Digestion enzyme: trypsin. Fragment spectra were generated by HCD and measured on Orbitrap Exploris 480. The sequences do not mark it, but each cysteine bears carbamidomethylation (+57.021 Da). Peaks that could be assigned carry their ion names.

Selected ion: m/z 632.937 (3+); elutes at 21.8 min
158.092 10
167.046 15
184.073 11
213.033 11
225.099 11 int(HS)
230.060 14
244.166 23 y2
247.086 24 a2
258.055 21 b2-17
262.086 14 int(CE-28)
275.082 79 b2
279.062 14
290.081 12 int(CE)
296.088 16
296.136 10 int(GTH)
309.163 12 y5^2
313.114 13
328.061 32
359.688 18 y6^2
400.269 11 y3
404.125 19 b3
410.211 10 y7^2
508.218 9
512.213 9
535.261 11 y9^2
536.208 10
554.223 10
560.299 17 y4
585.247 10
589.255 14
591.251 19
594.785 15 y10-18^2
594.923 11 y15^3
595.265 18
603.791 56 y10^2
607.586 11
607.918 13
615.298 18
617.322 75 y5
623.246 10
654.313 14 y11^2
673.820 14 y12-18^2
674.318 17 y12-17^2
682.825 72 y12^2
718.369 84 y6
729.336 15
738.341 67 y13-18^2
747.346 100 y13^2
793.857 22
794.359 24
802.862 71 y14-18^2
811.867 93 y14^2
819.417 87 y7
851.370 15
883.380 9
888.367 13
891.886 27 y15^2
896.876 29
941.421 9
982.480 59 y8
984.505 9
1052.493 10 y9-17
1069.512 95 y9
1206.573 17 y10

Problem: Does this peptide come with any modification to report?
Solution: Modifications to report: none.

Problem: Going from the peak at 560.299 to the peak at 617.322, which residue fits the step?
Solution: Observed difference: 57.023. Matching residue: glycine (G). Residue mass: 57.021.

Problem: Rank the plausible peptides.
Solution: NCEEGTHSYTTGCRPK, probability 0.99